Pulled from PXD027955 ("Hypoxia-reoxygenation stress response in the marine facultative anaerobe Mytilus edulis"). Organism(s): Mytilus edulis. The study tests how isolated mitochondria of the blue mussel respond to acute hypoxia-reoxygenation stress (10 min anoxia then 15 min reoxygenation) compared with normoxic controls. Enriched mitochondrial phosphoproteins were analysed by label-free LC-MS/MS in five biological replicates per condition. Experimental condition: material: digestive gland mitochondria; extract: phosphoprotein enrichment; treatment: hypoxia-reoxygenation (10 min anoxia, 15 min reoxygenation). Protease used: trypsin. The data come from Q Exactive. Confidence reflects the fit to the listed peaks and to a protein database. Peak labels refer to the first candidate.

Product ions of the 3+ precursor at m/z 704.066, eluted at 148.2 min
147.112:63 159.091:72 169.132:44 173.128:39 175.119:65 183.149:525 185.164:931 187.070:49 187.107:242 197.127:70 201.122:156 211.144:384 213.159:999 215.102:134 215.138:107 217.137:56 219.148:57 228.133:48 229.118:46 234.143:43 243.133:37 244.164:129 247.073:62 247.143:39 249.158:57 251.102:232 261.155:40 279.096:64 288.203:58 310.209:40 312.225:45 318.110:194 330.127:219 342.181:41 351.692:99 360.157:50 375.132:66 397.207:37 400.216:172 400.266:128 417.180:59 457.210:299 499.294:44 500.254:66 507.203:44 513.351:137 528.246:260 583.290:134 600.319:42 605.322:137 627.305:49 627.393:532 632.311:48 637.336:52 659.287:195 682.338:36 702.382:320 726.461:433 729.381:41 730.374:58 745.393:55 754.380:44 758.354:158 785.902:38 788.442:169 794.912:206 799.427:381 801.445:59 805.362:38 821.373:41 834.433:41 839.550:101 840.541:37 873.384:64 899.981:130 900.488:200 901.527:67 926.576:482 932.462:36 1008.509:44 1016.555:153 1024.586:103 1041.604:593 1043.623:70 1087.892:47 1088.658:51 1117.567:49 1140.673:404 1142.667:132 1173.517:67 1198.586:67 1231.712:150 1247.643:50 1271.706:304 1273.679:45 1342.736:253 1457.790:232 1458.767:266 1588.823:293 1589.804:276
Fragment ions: 147.112 (y1); 244.164 (y2); 400.266 (y3); 513.351 (y4); 627.393 (y5); 726.461 (y6); 839.550 (y7); 926.576 (y8); 1041.604 (y9); 1140.673 (y10); 1271.706 (y11); 1342.736 (y12); 1457.790 (y13); 1588.823 (y14); 794.912 (y14^2); 899.981 (y16^2); 600.319 (y16^3); 213.159 (b2); 312.225 (b3); 1024.586 (y9-17); 785.902 (y14-18^2); 185.164 (a2); 169.132 (int(VP-28)); 173.128 (int(SL-28)); 183.149 (int(PI-28)); 187.070 (int(DA)); 187.107 (int(VD-28)); 197.127 (int(VP)); 201.122 (int(SL)); 211.144 (int(PI)); 215.102 (int(VD)); 228.133 (int(NI)); 247.073 (int(MD)); 318.110 (int(MDA)); 342.181 (int(PIM)); 360.157 (int(IMD)); 417.180 (int(DAMV)); 457.210 (int(PIMD)); 528.246 (int(PIMDA)); 659.287 (int(PIMDAM)); 900.488 (y16^2 iso1)
Best hit: VLVPIMDAMVDSLVNIRPK
Reliability: 99%
Chemical formula: C94H164N24O26S2
Calculated mass: 2109.1690 Da
Explained intensity: 65%
Cleavages seen: 16 of 18
Source protein: E1.1.1.30 (MEDL_68686, A0A8S3VPX5)
Observed mass: 2109.176 Da